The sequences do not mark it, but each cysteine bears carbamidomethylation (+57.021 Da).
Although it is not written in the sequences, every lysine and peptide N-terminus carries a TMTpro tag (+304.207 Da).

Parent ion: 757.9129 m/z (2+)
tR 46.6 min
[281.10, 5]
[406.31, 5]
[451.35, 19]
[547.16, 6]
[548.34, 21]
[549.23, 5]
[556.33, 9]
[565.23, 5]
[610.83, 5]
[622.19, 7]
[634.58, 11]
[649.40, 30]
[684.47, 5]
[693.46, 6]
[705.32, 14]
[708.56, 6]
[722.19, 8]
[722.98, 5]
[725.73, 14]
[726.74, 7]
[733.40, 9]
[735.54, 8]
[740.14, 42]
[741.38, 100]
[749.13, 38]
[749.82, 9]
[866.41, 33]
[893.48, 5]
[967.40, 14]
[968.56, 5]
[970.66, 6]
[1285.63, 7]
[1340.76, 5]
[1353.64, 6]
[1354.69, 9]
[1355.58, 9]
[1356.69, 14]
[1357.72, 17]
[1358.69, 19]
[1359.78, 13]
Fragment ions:
- y1, 451.35
- y2, 548.34
- y3, 649.40
- y5, 893.48
- b1, 406.31
- b3, 622.19
- b5, 866.41
- b6, 967.40
- b4-H2O, 733.40
- precursor-H2O²⁺, 749.13
- precursor-NH3²⁺, 749.82
- y2 M+1, 549.23
- b6 M+1, 968.56
Proposed sequence: TSEEDTPK - very likely
Calculated monoisotopic mass: 1513.8121 Da | Bonds covered: 5 of 7 | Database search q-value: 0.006 | Species: Homo sapiens | Neutral mass: 1513.811 Da | Order taken from the database: S2-E3, E4-D5

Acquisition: The sample analysed here came from Homo sapiens. The sample: strain: HEK293; material: streptavidin pulldown of cell lysate; extract: biotinylated proteins (BASU proximity labelling, streptavidin enrichment); mixed conditions: ZIKV sfRNA-BoxB or control RNA motif, Zika virus or mock infection. The proteins had been digested by trypsin. Spectra were recorded on Q Exactive HF using CID fragmentation. The fragment scans are low resolution (about ±0.5 m/z).